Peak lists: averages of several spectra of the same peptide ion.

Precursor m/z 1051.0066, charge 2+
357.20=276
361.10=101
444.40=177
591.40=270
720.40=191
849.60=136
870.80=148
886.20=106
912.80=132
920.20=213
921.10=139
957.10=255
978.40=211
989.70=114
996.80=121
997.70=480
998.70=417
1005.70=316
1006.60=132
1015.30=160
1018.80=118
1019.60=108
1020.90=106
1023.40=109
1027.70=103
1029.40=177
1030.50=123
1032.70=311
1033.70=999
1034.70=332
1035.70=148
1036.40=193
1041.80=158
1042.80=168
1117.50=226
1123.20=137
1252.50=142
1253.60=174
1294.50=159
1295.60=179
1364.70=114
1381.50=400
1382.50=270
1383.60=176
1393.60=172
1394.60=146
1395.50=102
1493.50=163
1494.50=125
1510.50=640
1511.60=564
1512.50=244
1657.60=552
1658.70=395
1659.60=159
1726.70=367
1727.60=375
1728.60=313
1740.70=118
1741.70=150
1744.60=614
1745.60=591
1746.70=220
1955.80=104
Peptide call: NFVAFEVC(+57.02)REEEFSPLK (very strong, 99%)
Mods: carbamidomethylation on C8
Elemental formula: C95H141N23O29S
Share of listed intensity explained: 52%
Backbone bonds with an ion: 10 of 16
Residues the ladder does not order: N1-F2, A4-E6, C8-R9, P15-K17
Matched peaks: {"y3": 357.20, "y4": 444.40, "y5": 591.40, "y6": 720.40, "y8": 978.40, "y10": 1294.50, "y11": 1393.60, "y14": 1740.70, "y14++": 870.80, "y15++": 920.20, "b3": 361.10, "b9": 1123.20, "b10": 1252.50, "b11": 1381.50, "b12": 1510.50, "b13": 1657.60, "b14": 1744.60, "y9-NH3": 1117.50, "b12-NH3": 1493.50, "b14-H2O": 1726.70, "parent-H2O++": 1041.80, "b11 isotope": 1382.50, "y11 isotope": 1394.60, "b12-NH3 isotope": 1494.50, "b12 isotope": 1511.60, "b13 isotope": 1658.70, "b14-H2O isotope": 1727.60, "y14 isotope": 1741.70, "b14 isotope": 1745.60}

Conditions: The sample was prepared from Rattus norvegicus. Method used for fragmentation: CID. Fragment masses are of low resolution, good to about 0.5 m/z.